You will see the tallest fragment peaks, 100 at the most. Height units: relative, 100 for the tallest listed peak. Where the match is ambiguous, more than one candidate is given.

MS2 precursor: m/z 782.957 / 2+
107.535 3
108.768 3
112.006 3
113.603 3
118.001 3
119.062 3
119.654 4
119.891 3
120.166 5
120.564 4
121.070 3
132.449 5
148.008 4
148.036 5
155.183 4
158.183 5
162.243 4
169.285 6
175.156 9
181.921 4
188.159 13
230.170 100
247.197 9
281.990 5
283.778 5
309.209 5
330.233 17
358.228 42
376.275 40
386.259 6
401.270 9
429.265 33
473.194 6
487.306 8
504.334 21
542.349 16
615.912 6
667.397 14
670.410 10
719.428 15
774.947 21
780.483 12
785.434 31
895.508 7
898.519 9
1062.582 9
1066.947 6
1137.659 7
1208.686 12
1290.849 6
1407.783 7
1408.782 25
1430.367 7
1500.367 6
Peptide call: [TMT6plex]-QALQDLYQK[TMT6plex]
Est. probability: 99%
Elemental formula: C65[13C]8H119N15[15N]2O20
Calculated monoisotopic mass: 1563.9026 Da
Bonds covered: 8 of 8
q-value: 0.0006
From protein: Nonsense-mediated mRNA decay factor SMG7 (Smg7, Q5RJH6)
Location: 34-42
Protein's organism: Mus musculus
Observed mass: 1563.899 Da
Stretches of unproven order: none
Peak annotations: 230.170: whole tag | 330.233: a1 | 358.228: b1 | 376.275: y1 | 401.270: a2 | 429.265: b2 | 487.306: y2-NH3 | 504.334: y2 | 542.349: b3 | 667.397: y3 | 670.410: b4 | 780.483: y4 | 785.434: b5 | 895.508: y5 | 898.519: b6

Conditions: The material is from Mus musculus. Experimental condition: strain: C57BL/6J; genotype: wild type. Protein digestion was performed with trypsin. Source instrument: Orbitrap Fusion Lumos.